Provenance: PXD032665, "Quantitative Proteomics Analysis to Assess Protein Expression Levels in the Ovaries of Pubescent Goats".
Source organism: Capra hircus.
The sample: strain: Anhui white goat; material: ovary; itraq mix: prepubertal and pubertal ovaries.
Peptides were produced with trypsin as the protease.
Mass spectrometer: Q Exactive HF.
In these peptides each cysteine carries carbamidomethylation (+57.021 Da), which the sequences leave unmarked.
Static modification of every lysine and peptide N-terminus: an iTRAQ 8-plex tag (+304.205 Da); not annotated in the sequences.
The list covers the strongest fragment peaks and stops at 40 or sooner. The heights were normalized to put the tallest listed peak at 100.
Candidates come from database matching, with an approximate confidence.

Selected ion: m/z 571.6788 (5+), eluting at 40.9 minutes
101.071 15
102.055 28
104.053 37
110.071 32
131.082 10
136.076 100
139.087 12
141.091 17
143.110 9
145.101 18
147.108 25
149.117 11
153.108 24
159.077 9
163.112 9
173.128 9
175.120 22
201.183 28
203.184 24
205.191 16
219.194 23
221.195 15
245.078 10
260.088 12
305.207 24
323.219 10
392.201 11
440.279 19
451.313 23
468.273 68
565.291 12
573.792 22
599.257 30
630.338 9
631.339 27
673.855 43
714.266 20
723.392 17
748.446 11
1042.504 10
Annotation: 175.120 [y1] | 599.257 [y4] | 573.792 [y6^2] | 630.338 [y7^2] | 673.855 [y8^2] | 723.392 [y9^2] | 468.273 [b1] | 631.339 [b2] | 565.291 [y6-NH3^2] | 440.279 [a1] | 131.082 [SA-CO internal] | 159.077 [SA internal] | 245.078 [DE internal] | 260.088 [SGD internal] | 748.446 [SLKD internal] | 102.055 [Imm-E] | 104.053 [Imm-M] | 136.076 [Imm-Y]
Potential peptides:
- YYTSASGDEMVSLKDYCTR, probability 90%
Theoretical neutral mass: 2853.3775 Da
Backbone bonds with an ion: 8 of 18
From protein: Heat shock protein 90 alpha family class A member 1 (HSP90AA1, A0A452FMZ7)
Measured neutral mass: 2853.358 Da
Order not fixed by the main ion series: T3-M10, K14-D15, Y16-T18